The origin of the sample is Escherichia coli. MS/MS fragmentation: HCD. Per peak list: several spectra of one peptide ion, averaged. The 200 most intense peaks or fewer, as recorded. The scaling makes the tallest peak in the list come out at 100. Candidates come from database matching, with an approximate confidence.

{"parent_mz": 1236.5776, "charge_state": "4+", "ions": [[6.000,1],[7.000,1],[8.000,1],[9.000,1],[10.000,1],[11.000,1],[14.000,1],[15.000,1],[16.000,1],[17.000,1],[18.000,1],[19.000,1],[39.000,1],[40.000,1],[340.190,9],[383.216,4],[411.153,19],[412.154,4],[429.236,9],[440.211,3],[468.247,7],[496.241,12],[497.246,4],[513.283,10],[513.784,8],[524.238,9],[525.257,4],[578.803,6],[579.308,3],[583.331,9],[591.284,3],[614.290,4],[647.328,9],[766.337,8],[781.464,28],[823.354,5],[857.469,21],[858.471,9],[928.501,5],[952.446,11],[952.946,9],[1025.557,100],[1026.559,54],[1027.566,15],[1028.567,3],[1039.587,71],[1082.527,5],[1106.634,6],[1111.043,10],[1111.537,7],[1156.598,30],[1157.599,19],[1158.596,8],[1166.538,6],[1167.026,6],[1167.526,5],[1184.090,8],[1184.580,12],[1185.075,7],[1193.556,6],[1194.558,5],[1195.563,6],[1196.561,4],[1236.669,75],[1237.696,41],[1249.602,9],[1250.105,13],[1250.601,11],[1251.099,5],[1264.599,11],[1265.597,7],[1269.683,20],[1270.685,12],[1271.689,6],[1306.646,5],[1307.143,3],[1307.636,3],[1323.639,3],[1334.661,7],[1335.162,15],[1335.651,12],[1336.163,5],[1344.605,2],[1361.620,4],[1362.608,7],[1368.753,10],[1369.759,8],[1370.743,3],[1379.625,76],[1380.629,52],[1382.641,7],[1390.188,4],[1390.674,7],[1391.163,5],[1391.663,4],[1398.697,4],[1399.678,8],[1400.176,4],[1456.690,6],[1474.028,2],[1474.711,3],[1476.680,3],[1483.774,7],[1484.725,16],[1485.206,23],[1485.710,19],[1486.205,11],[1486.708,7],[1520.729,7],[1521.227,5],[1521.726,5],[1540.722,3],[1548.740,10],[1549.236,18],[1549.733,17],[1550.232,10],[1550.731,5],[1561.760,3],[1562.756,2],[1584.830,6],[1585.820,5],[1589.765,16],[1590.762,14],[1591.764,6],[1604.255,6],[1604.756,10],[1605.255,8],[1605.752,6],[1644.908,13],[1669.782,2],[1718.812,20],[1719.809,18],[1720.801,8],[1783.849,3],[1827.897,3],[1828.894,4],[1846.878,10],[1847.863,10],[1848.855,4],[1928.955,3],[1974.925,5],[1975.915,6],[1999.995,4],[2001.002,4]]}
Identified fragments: 383.216 y3 +AHR; 647.328 y5 +TY; 857.469 y7 +PI; 429.236 y7++; 928.501 y8 +A; 1025.557 y9 +P; 513.283 y9++; 1156.598 y10 +M; 578.803 y10++; 1269.683 y11 +L; 1368.753 y12 +V; 1483.774 y13 +D; 1584.830 y14 +T; 1828.894 y16 +N[+0.9840]E; 1082.527 y19++ +YAT; 1111.043 y20++ +G; 1306.646 y23++ +LMF; 1335.162 y24++ +G; 1456.690 y26++ +DQ; 1485.206 y27++ +G; 1520.729 y28++ +A; 1474.028 y41+++; 411.153 b4; 524.238 b5 +I; 766.337 b7 +NQ; 823.354 b8 +G; 1193.556 b11 +VDR; 1264.599 b12 +A; 1379.625 b13 +D; 1476.680 b14 +P; 1589.765 b15 +L; 1718.812 b16 +E; 1846.878 b17 +Q; 952.446 b18++ +G; 1974.925 b19 +A; 1166.538 b23++; 1390.188 y25-H2O++; 1540.722 y29-NH3++; 1604.255 y30-H2O++; 1361.620 b13-H2O; 1362.608 b13-NH3; 496.241 a5; 1561.760 a15; 340.190 internal-PLE; 440.211 internal-PDIN; 468.247 internal-PLEQ; 412.154 b4 isotope; 497.246 a5 isotope; 513.784 y9++ isotope; 579.308 y10++ isotope; 858.471 y7 isotope; 952.946 b18++ isotope; 1026.559 y9 isotope; 1027.566 y9 2nd isotope; 1028.567 y9 3rd isotope; 1111.537 y20++ isotope; 1157.599 y10 isotope; 1158.596 y10 2nd isotope; 1167.026 b23++ isotope; 1167.526 b23++ 2nd isotope; 1194.558 b11 isotope; 1195.563 b11 2nd isotope; 1196.561 b11 3rd isotope; 1265.597 b12 isotope; 1270.685 y11 isotope; 1271.689 y11 2nd isotope; 1307.143 y23++ isotope; 1307.636 y23++ 2nd isotope; 1335.651 y24++ isotope; 1336.163 y24++ 2nd isotope; 1369.759 y12 isotope; 1370.743 y12 2nd isotope; 1380.629 b13 isotope; 1390.674 y25-H2O++ isotope; 1391.163 y25-H2O++ 2nd isotope; 1391.663 y25-H2O++ 3rd isotope; 1485.710 y27++ isotope; 1486.205 y27++ 2nd isotope; 1486.708 y27++ 3rd isotope; 1521.227 y28++ isotope; 1521.726 y28++ 2nd isotope; 1562.756 a15 isotope; 1585.820 y14 isotope; 1590.762 b15 isotope; 1591.764 b15 2nd isotope; 1604.756 y30-H2O++ isotope; 1605.255 y30-H2O++ 2nd isotope; 1605.752 y30-H2O++ 3rd isotope; 1719.809 b16 isotope; 1720.801 b16 2nd isotope; 1847.863 b17 isotope; 1848.855 b17 2nd isotope; 1975.915 b19 isotope
Plausible peptides:
  Q[-17.0265]SPDINQGVDRADPLEQGAGDQGLMFGYATN[+0.9840]ETDVLMPAPITYAHR - confident
Modified residues: cyclisation to pyroglutamate on Q1 and deamidation on N31
Chemical formula: C213H324N58O74S2
Bond coverage: 29 of 45
From protein: S-adenosylmethionine synthase (metK, P0A817)
Location: 99-144
Species: Escherichia coli